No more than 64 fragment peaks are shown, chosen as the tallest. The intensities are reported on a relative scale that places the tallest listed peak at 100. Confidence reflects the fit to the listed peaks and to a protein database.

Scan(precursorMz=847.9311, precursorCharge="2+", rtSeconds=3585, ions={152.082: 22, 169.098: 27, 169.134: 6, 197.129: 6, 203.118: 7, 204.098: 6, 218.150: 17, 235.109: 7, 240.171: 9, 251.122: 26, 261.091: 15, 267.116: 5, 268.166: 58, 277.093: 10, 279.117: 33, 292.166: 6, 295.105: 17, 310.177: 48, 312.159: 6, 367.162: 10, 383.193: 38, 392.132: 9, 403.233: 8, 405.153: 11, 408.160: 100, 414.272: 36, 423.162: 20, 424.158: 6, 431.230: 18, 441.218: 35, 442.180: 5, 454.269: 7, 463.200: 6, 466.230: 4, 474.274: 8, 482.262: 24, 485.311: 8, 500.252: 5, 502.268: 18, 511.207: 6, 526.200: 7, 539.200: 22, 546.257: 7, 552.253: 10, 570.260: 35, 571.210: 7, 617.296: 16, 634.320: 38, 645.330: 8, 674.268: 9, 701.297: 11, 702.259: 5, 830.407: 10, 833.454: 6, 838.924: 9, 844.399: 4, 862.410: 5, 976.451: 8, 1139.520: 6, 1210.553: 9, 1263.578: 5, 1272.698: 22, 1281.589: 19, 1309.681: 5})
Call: [Acetyl]-HDQPQTINYAAPVAK
Match confidence: 35%
Fragment ions: y2 218.15; y4 414.27; y5 485.31; y8 833.45; y12 1272.70; b2 295.11; b3 423.16; b7 862.41; b8 976.45; b9 1139.52; b9++ 570.26; b10 1210.55; b11 1281.59; b2-H2O 277.09; b3-H2O 405.15; b7-H2O 844.40; b11-H2O 1263.58; a1 152.08; p-H2O++ 838.92; APV internal 268.17

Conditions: The sample was obtained from Bombyx mori. Recorded for this sample: material: whole animal; time: pupa, day 3 post-pupation; stage: pupa. Proteins were subjected to digestion with trypsin. Peptides were fragmented with HCD and the spectra were recorded on Orbitrap Exploris 480.